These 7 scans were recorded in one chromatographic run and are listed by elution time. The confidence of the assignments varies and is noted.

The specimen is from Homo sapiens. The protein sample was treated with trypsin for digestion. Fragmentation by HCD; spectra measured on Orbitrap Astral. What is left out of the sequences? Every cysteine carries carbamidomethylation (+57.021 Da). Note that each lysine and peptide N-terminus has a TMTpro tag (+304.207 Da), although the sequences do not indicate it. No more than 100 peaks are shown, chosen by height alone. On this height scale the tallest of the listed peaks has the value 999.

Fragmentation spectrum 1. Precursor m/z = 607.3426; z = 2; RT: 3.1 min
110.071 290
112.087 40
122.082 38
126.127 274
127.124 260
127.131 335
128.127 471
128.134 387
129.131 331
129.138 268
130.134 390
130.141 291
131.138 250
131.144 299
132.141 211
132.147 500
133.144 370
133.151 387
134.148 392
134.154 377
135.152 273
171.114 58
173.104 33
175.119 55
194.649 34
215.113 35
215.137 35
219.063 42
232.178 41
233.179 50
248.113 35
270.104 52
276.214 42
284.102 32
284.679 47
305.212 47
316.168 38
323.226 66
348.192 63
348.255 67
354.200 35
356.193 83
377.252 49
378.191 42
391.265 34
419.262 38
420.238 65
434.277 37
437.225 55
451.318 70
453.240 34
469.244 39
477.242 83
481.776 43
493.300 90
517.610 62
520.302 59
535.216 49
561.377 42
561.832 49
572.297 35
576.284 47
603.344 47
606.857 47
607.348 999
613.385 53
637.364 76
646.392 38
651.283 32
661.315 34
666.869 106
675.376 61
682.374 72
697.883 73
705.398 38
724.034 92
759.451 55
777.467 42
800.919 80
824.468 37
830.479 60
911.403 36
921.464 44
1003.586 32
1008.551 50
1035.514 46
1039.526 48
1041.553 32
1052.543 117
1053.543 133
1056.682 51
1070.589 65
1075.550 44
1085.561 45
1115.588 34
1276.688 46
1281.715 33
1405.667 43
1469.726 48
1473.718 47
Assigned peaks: none
ID: no confident match

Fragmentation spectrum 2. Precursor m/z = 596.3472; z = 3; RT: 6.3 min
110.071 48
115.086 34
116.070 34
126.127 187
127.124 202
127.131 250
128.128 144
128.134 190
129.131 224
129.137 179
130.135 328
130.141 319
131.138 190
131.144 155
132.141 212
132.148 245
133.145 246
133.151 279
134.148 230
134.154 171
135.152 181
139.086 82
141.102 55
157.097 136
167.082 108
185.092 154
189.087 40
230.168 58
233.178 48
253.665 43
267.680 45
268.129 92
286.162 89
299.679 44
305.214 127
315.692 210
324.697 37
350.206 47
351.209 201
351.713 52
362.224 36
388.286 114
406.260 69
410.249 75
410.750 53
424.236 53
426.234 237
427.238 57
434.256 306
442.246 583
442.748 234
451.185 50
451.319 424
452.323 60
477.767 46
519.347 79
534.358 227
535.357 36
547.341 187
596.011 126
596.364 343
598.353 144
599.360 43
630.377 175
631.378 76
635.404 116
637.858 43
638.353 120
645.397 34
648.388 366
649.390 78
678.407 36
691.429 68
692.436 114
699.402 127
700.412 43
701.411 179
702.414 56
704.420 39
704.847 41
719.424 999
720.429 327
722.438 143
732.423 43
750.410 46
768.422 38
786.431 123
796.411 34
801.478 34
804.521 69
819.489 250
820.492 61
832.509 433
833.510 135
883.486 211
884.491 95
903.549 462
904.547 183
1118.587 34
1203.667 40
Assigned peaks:
y1 +K: 451.32
y2 +M(ox): 598.35
y2^2+: 299.68
y3 +T: 699.40
y3^2+: 350.21
y4 +S: 786.43
y5 +P: 883.49
y5^2+: 442.25
y6^2+ +A: 477.77
b1 +E: 434.26
b2 +I: 547.34
b3 +T: 648.39
b4 +A: 719.42
b5 +L: 832.51
b6 +A: 903.55
y2-CH4SO: 534.36
y2-CH4SO^2+: 267.68
y3-CH4SO: 635.40
y4-CH4SO: 722.44
y4-H2O: 768.42
y5-CH4SO: 819.49
y5-CH4SO^2+: 410.25
b3-H2O: 630.38
b4-H2O: 701.41
a1: 406.26
a2: 519.35
a4: 691.43
prec^3+: 596.01
internal PS-CO: 157.10
internal PS-H2O: 167.08
internal PS: 185.09
internal ST: 189.09
whole tag: 305.21
tag reporter: 126.13
tag reporter: 127.12
tag reporter: 127.13
tag reporter: 128.13
tag reporter: 128.13
tag reporter: 129.13
tag reporter: 129.14
tag reporter: 130.14
tag reporter: 130.14
tag reporter: 131.14
tag reporter: 131.14
tag reporter: 132.14
tag reporter: 132.15
tag reporter: 133.15
tag reporter: 133.15
tag reporter: 134.15
tag reporter: 134.15
tag reporter: 135.15
y5-CH4SO^2+ M+1: 410.75
y5^2+ M+1: 442.75
y1 M+1: 452.32
y2-CH4SO M+1: 535.36
y2 M+1: 599.36
b3-H2O M+1: 631.38
b3 M+1: 649.39
a4 M+1: 692.44
y3 M+1: 700.41
b4-H2O M+1: 702.41
b4 M+1: 720.43
y5-CH4SO M+1: 820.49
b5 M+1: 833.51
y5 M+1: 884.49
b6 M+1: 904.55
ID: EITALAPSTM(ox)K with an M+1 precursor (0.90)

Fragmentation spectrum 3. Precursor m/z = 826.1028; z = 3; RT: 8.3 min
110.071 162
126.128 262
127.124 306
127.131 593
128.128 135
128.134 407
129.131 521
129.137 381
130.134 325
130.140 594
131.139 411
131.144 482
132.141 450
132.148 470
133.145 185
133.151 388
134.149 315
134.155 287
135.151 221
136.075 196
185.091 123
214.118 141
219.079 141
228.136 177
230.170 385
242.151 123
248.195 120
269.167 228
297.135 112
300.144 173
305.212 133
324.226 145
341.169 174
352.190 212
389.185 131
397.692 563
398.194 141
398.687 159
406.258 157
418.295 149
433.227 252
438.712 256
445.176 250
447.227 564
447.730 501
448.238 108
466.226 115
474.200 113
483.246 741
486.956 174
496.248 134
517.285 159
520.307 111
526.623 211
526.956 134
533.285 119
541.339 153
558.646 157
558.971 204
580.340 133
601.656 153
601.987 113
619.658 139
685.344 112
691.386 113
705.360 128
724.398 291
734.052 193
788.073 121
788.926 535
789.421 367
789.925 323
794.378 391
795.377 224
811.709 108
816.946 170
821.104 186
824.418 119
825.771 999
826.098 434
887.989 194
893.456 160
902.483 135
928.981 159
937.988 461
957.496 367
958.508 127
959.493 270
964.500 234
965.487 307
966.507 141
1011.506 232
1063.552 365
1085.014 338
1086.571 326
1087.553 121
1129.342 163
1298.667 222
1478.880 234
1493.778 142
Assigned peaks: none
ID: no confident match

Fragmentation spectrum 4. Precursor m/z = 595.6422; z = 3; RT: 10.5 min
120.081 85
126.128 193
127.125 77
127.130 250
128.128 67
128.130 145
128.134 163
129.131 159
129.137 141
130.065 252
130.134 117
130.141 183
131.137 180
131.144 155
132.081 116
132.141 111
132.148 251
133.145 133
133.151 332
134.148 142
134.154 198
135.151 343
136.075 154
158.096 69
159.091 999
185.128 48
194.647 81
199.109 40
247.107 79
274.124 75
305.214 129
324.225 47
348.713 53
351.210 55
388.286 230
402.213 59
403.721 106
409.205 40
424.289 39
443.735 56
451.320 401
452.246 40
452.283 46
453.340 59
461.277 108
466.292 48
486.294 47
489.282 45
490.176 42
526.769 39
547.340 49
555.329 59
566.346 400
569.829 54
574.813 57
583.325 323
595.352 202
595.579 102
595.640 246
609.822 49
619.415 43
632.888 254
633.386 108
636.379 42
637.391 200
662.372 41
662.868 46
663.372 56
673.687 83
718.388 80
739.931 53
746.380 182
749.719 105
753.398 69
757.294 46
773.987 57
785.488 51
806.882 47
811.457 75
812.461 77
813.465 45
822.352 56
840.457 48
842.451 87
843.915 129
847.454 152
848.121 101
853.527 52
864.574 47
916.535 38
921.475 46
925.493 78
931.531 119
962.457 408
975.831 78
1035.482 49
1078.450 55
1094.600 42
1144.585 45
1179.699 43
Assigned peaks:
y1 +K: 451.32
y2 +D: 566.35
y3 +A: 637.39
b1 +F: 452.28
b2 +M: 583.33
b3 +Y: 746.38
b5 +TD: 962.46
y4-NH3^2+: 403.72
y5-NH3: 921.48
a1: 424.29
a2: 555.33
a3: 718.39
prec^3+: 595.64
imm(F): 120.08
imm(Y): 136.08
imm(W): 159.09
whole tag: 305.21
tag reporter: 126.13
tag reporter: 127.13
tag reporter: 127.13
tag reporter: 128.13
tag reporter: 128.13
tag reporter: 128.13
tag reporter: 129.13
tag reporter: 129.14
tag reporter: 130.13
tag reporter: 130.14
tag reporter: 131.14
tag reporter: 131.14
tag reporter: 132.14
tag reporter: 132.15
tag reporter: 133.15
tag reporter: 133.15
tag reporter: 134.15
tag reporter: 134.15
tag reporter: 135.15
ID: FMYTDWADK (0.90)
Mass error: -2.9 ppm

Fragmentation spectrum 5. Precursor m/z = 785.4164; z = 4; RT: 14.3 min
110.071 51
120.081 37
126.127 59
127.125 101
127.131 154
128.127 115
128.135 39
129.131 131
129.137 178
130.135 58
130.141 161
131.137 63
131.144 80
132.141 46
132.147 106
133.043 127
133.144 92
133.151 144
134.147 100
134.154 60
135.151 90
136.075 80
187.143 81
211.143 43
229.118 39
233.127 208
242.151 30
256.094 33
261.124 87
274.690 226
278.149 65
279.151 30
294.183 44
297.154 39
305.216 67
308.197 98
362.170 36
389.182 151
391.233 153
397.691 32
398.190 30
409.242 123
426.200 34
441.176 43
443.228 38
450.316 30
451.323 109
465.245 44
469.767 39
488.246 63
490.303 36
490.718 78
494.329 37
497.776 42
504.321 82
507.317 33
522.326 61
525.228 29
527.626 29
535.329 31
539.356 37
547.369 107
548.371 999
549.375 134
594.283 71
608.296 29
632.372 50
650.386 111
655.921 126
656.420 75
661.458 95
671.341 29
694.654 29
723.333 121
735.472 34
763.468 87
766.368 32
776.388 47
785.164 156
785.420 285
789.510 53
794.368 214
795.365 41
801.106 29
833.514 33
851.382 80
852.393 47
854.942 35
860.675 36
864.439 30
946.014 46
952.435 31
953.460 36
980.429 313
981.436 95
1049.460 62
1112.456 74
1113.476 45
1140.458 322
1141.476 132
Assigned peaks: none
ID: unidentified

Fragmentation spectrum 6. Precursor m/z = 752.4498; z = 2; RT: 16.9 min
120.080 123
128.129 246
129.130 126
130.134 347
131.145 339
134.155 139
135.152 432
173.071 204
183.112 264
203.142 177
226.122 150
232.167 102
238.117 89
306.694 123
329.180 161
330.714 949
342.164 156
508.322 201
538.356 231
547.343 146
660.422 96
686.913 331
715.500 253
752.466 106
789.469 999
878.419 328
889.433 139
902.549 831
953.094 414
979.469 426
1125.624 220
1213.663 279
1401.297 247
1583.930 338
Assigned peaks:
y2 +AL: 203.14
b2 +EL: 547.34
b3 +I: 660.42
b4 +E: 789.47
b5 +I: 902.55
internal ISGA: 329.18
tag reporter: 128.13
tag reporter: 129.13
tag reporter: 130.13
tag reporter: 131.15
tag reporter: 134.16
tag reporter: 135.15
ID: ELIEIISGAAAL (0.85)
Mass error: -2.0 ppm
Protein: ATP synthase F(1) complex subunit gamma, mitochondrial (ATP5F1C, P36542)

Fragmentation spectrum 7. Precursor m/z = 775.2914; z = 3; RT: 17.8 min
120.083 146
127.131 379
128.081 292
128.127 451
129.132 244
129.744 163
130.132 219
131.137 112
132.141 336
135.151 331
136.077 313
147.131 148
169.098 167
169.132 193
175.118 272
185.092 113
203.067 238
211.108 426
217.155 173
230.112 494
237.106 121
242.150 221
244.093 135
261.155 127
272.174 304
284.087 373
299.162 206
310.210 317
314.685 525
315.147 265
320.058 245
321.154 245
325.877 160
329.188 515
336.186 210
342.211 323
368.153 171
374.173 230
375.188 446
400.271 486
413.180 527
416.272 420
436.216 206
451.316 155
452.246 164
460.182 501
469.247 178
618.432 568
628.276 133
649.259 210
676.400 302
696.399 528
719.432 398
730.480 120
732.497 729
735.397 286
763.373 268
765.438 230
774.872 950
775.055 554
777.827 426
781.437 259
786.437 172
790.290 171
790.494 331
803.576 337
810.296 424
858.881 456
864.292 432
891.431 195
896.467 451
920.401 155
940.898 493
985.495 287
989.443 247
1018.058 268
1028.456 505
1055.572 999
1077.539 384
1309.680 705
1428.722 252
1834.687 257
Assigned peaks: none
ID: not identified